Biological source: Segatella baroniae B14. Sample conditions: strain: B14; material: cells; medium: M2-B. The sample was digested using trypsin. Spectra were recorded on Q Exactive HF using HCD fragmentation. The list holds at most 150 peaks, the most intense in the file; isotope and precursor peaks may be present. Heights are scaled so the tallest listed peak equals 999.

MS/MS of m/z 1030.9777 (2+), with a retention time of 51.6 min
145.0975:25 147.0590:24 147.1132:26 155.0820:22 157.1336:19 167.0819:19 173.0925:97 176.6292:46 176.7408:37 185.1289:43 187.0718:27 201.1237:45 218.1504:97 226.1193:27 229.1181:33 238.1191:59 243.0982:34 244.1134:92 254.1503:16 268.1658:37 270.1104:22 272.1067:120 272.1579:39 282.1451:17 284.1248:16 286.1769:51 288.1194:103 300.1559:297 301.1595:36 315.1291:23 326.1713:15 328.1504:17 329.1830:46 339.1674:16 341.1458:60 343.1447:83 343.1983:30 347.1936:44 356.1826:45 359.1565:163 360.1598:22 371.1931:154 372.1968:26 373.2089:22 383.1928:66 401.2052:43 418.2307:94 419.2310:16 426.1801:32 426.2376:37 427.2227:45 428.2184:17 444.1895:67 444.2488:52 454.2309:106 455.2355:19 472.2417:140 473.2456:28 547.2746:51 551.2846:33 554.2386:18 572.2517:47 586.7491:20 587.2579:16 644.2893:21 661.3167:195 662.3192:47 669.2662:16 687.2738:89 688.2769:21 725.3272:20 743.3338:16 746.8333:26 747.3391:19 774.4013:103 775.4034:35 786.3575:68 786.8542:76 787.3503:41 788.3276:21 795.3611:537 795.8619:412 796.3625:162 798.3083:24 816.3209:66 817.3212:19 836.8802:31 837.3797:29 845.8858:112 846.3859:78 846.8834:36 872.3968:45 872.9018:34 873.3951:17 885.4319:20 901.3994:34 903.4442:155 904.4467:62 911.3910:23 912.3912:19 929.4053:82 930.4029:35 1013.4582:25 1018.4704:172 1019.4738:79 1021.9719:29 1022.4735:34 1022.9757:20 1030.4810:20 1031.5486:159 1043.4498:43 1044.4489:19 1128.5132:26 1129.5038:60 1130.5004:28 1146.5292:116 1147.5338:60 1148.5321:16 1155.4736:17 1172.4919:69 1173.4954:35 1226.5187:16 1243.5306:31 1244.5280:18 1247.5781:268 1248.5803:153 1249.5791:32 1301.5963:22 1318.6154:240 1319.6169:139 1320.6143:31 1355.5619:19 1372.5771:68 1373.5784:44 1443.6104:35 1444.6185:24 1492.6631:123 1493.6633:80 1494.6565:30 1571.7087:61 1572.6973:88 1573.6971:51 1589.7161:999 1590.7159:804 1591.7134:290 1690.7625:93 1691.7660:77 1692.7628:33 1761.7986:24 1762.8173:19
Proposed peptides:
- ADIATPC[+71.0371]ATQDEINEAEAK (90%)
Modified residues: propionamide on C7
Calculated mass: 2059.9368 Da
Precursor mass error: +2.0 ppm
Share of listed intensity explained: 82%
Bond coverage: 17 of 18
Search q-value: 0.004
Source protein: Glutamate dehydrogenase (PBR_2093, D8DY57)
Organism: Segatella baroniae
Measured neutral mass: 2059.941 Da
Fragment ions:
147.1132  y1
218.1504  y2
347.1936  y3
418.2307  y4
547.2746  y5
661.3167  y6
774.4013  y7
903.4442  y8
1018.4704  y9
1146.5292  y10
1247.5781  y11
1318.6154  y12
1492.6631  y13
746.8333  y13 2+
1589.7161  y14
795.3611  y14 2+
1690.7625  y15
845.8858  y15 2+
1761.7986  y16
187.0718  b2
300.1559  b3
371.1931  b4
472.2417  b5
743.3338  b7
201.1237  y2-NH3
329.1830  y3-H2O
401.2052  y4-NH3
644.2893  y6-NH3
885.4319  y8-H2O
1128.5132  y10-H2O
1129.5038  y10-NH3
1301.5963  y12-NH3
1571.7087  y14-H2O
1572.6973  y14-NH3
786.3575  y14-H2O 2+
786.8542  y14-NH3 2+
836.8802  y15-H2O 2+
872.3968  y16-H2O 2+
282.1451  b3-H2O
454.2309  b5-H2O
551.2846  b6-H2O
725.3272  b7-H2O
272.1579  a3
343.1983  a4
444.2488  a5
1021.9719  prec-H2O 2+
145.0975  internal AT-CO
155.0820  internal AT-H2O
157.1336  internal IA-CO
173.0925  internal AT
185.1289  internal IA
229.1181  internal DI
244.1134  internal PC[+71.0371]-CO
268.1658  internal IAT-H2O
272.1067  internal PC[+71.0371]
286.1769  internal IAT
315.1291  internal NEA
343.1447  internal PC[+71.0371]A
428.2184  internal INEA
444.1895  internal ATPC[+71.0371]
572.2517  internal PC[+71.0371]ATQ
687.2738  internal PC[+71.0371]ATQD
301.1595  b3 isotope
372.1968  b4 isotope
419.2310  y4 isotope
455.2355  b5-H2O isotope
473.2456  b5 isotope
662.3192  y6 isotope
688.2769  internal PC[+71.0371]ATQD isotope
747.3391  y13 2+ isotope
775.4034  y7 isotope
787.3503  y14-NH3 2+ isotope
795.8619  y14 2+ isotope
796.3625  y14 2+ 2nd isotope
837.3797  y15-H2O 2+ isotope
846.3859  y15 2+ isotope
846.8834  y15 2+ 2nd isotope
872.9018  y16-H2O 2+ isotope
904.4467  y8 isotope
1019.4738  y9 isotope
1022.4735  prec-H2O 2+ isotope
1022.9757  prec-H2O 2+ 2nd isotope
1130.5004  y10-NH3 isotope
1147.5338  y10 isotope
1148.5321  y10 2nd isotope
1248.5803  y11 isotope
1249.5791  y11 2nd isotope
1319.6169  y12 isotope
1320.6143  y12 2nd isotope
1493.6633  y13 isotope
1494.6565  y13 2nd isotope
1573.6971  y14-NH3 isotope
1590.7159  y14 isotope
1591.7134  y14 2nd isotope
1691.7660  y15 isotope
1692.7628  y15 2nd isotope